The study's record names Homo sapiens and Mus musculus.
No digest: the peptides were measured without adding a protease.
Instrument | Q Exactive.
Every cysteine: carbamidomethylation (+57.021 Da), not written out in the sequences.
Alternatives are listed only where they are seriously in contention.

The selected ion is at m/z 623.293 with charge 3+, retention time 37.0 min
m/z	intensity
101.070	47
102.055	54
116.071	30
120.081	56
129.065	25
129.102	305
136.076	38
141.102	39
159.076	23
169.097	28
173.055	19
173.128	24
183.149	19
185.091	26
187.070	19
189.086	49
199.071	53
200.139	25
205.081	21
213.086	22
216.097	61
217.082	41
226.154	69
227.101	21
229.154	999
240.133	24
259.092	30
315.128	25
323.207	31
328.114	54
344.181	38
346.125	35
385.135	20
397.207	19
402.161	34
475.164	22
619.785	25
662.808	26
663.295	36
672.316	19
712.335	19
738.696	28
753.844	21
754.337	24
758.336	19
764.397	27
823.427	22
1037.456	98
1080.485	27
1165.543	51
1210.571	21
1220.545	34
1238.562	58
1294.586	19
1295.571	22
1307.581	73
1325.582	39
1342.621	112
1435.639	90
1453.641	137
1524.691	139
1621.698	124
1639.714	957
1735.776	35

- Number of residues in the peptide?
  It contains 17 residues.

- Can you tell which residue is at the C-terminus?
  That is leucine or isoleucine (L/I).

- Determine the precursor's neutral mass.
  Result 1866.857 Da; calc: (m/z − 1.00728) × 3.

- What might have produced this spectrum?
  1. DTEEKSRSFSASQADPL (prob. 0.99)

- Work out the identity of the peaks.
  - y(2), 229.15
- y(3), 344.18
- b(2), 217.08
- b(3), 346.13
- b(4), 475.16
- b(9), 1080.49
- b(11), 1238.56
- b(11)^2+, 619.79
- b(12), 1325.58
- b(12)^2+, 663.30
- b(13), 1453.64
- b(14), 1524.69
- b(15), 1639.71
- y(4)-H2O, 397.21
- b(2)-H2O, 199.07
- b(3)-H2O, 328.11
- b(11)-H2O, 1220.55
- b(12)-H2O, 1307.58
- b(13)-H2O, 1435.64
- b(14)-H2O^2+, 753.84
- b(14)-NH3^2+, 754.34
- b(15)-H2O, 1621.70
- a(2), 189.09
- a(11), 1210.57
- internal SA, 159.08
- internal DP-CO, 185.09
- internal AD, 187.07
- internal DP, 213.09
- internal SQ, 216.10
- internal EE, 259.09
- internal QAD, 315.13
- internal SQAD, 402.16
- imm Q, 101.07
- imm E, 102.06
- imm F, 120.08

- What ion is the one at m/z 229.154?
  Assignment for m/z 229.154: y(2), i.e. the last 2 residues (PL), charge 1+.

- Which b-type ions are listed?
  b2, b3, b4, b9, b11, b12, b13, b14 and b15.

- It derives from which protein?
  Pro-glucagon (GCG, P01275, Homo sapiens), residues 25 to 41.